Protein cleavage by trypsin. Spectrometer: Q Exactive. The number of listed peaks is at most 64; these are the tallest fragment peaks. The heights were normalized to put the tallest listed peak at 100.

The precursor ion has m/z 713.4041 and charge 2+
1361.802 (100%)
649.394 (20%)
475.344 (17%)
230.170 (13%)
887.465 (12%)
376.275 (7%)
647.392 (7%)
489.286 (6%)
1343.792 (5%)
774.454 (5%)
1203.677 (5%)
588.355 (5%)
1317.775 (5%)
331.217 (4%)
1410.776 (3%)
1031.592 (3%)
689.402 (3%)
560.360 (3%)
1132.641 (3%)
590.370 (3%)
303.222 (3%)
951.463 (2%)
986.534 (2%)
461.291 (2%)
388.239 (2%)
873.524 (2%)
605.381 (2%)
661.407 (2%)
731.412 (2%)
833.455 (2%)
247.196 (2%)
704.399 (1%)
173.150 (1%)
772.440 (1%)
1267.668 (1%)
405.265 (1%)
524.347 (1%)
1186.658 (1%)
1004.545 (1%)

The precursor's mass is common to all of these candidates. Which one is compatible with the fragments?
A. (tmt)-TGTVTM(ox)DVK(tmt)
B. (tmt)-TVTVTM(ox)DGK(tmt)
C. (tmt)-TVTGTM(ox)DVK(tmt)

(tmt)-TGTVTM(ox)DVK(tmt), option A. Totals of matched b and y ions: 9 for A, 2 for B and 7 for C.

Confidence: very strong, 99%
Marked peaks:
- whole tag, 230.17
- a1, 303.22
- b1, 331.22
- y1, 376.28
- b2, 388.24
- a3, 461.29
- y2, 475.34
- b3, 489.29
- a4, 560.36
- b4, 588.36
- y3, 590.37
- a5, 661.41
- b5, 689.40
- prec-H2O^2, 704.40
- b6-CH4SO, 772.44
- y5-CH4SO, 774.45
- y6-CH4SO, 873.52
- b7-CH4SO, 887.47
- b7, 951.46
- b8-CH4SO, 986.53
- y8-CH4SO, 1031.59